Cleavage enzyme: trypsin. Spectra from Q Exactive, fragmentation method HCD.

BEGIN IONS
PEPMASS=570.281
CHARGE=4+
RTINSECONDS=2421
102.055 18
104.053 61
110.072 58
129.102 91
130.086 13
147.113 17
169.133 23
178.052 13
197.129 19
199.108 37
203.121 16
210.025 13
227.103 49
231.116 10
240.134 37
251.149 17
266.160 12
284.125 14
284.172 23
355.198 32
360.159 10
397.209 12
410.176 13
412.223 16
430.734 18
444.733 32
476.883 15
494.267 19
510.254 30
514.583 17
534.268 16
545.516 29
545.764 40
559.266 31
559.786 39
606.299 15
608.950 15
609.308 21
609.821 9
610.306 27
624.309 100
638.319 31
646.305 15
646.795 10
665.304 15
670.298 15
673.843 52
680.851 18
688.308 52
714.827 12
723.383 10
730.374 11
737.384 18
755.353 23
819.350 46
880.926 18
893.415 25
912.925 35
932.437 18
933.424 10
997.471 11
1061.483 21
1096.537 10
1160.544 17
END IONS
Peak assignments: 147.11 is y1 | 284.17 is y2 | 559.27 is y4 | 688.31 is y5 | 819.35 is y6 | 410.18 is y6²⁺ | 932.44 is y7 | 1061.48 is y8 | 1160.54 is y9 | 714.83 is y11²⁺ | 476.88 is y11³⁺ | 514.58 is y12³⁺ | 912.93 is y15²⁺ | 608.95 is y15³⁺ | 545.52 is y18⁴⁺ | 197.13 is b2 | 737.38 is b7 | 494.27 is b9²⁺ | 559.79 is b10²⁺ | 673.84 is b12²⁺ | 129.10 is y1-H2O | 130.09 is y1-NH3 | 266.16 is y2-H2O | 624.31 is y5-CH4SO | 670.30 is y5-H2O | 755.35 is y6-CH4SO | 880.93 is y15-CH4SO²⁺ | 169.13 is a2 | 199.11 is internal-PE-CO | 203.12 is internal-MV-CO | 227.10 is internal-PE | 231.12 is internal-MV | 251.15 is internal-LH | 284.13 is internal-PAD | 355.20 is internal-PEK | 360.16 is internal-MVE | 397.21 is internal-PADL | 412.22 is internal-KPAD | 534.27 is internal-PADLH | 638.32 is internal-PEKPAD | 665.30 is internal-PADLHM | 102.06 is Imm-E | 104.05 is Imm-M | 110.07 is Imm-H | 545.76 is y18⁴⁺ 13C
Best candidate: VPEKPADLHMVEIMEM[Oxidation]QHK
Match probability: 99%
Molecular formula: C98H160N26O30S3
Theoretical neutral mass: 2277.0956 Da
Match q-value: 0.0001
Residues whose order the peaks leave open: E3-K4, P5-D7, M16-Q17